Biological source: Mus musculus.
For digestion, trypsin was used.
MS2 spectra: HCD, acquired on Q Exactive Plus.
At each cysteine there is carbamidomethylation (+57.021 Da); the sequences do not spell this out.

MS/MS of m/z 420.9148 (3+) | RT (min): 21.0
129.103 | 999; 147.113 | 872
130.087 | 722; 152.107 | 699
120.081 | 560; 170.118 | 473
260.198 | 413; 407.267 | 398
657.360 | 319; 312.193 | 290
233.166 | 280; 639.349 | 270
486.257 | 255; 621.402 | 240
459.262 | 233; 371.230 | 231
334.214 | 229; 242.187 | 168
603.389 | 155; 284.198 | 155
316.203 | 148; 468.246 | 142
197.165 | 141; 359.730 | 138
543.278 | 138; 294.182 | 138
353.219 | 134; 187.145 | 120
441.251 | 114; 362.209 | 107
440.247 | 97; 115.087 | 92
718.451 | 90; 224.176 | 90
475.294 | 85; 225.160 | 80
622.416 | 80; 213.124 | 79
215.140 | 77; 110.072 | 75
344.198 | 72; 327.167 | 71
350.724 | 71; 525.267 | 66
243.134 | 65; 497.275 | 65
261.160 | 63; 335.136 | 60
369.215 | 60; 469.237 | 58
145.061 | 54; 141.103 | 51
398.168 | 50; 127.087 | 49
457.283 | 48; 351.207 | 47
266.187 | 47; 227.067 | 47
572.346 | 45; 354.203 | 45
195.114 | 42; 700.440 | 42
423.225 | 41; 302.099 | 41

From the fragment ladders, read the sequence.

Precursor m/z = 420.9148, charge = 3+, neutral mass = 1259.723 Da.

y ions, from the C-terminus, starting at water plus a proton (19.018):
y1 147.113: +128.095 = K
y2 260.198: +113.085 = L/I
y3 407.267: +147.069 = F
y 621.402: +214.135 = a gap that could be L/I + T
y 718.451: +97.049 = P
How far from the last y ion to MH+? 542.28 = an unread stretch

Reading from the N-terminal end, the b series starts at a proton (1.007):
b2 242.187: +241.180 = a gap that could be K + L/I
b3 371.230: +129.043 = E
b4 486.257: +115.027 = D
b5 543.278: +57.021 = G

Together the steps give <241.180>EDGP<214.135>FLK, with each open stretch written as its mass. L = Leu or Ile.

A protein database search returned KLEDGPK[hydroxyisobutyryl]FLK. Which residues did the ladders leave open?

- KL: calculated 241.179, observed 241.180
- K[hydroxyisobutyryl]: calculated 214.132, observed 214.135
Whole peptide: calculated 1259.713 Da, measured 1259.723.

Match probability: 90%
Annotated peaks: y1 147.113, y2 260.198, y3 407.267, y4 621.402, y5 718.451, y5^2 359.730, b2 242.187, b3 371.230, b4 486.257, b5 543.278, y1-18 129.103, y1-17 130.087, y4-18 603.389, b2-18 224.176, b2-17 225.160, b3-18 353.219, b3-17 354.203, b4-18 468.246, b5-18 525.267, int. LE-28 215.140, int. FL-28 233.166, int. LE 243.134, int. FL 261.160, int. PK[hydroxyisobutyryl]-28 284.198, int. EDG 302.099, int. PK[hydroxyisobutyryl] 312.193, int. K[hydroxyisobutyryl]F-28 334.214, int. K[hydroxyisobutyryl]F 362.209, int. GPK[hydroxyisobutyryl] 369.215, int. PK[hydroxyisobutyryl]F 459.262, int. K[hydroxyisobutyryl]FL 475.294, int. PK[hydroxyisobutyryl]FL 572.346, imm. F 120.081